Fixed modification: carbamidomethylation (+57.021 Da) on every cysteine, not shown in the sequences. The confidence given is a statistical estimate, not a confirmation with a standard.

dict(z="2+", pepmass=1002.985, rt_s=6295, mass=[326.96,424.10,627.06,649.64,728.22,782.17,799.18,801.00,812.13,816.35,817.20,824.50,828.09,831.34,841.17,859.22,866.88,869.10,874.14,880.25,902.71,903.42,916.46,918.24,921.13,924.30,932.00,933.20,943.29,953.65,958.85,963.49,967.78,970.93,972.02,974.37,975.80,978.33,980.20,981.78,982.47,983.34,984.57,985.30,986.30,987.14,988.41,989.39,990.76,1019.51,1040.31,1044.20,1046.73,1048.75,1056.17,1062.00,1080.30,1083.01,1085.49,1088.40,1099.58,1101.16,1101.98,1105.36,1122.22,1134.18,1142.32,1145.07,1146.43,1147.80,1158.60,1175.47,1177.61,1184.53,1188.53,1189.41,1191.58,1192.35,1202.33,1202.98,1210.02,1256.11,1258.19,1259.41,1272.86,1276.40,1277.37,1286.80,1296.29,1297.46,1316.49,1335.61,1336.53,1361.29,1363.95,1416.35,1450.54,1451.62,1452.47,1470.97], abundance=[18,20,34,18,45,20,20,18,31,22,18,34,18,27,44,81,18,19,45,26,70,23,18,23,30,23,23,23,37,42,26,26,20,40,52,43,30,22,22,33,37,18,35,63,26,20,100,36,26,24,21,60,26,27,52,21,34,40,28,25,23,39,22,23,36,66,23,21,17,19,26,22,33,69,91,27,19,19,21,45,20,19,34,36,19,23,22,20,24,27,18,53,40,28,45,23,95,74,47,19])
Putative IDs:
#1 EASGPIN(+0.98)FTVFLTM(+15.99)FGEK [highly likely, 95%]
Modified residues: deamidation on N7 and oxidation on M14 | Chemical formula: C92H137N19O29S | Calculated mass: 2003.9550 Da | Matched intensity: 21% | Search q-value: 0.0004 | Stretches of unproven order: E1-I6, F11-L12, M14-K18
Peak assignments:
b4-H2O: 326.96
b5-H2O: 424.10
y5: 627.06
y6: 728.22
b9: 918.24
y8: 988.41
y8 isotope: 989.39
b11-H2O: 1146.43
y10: 1188.53
y10 isotope: 1189.41
y11: 1335.61
y11 isotope: 1336.53
y12: 1450.54
y12 isotope: 1451.62

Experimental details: Protein digestion was performed with trypsin. Tandem mass spectra were obtained by CID. Fragment m/z values are accurate only to about 0.5.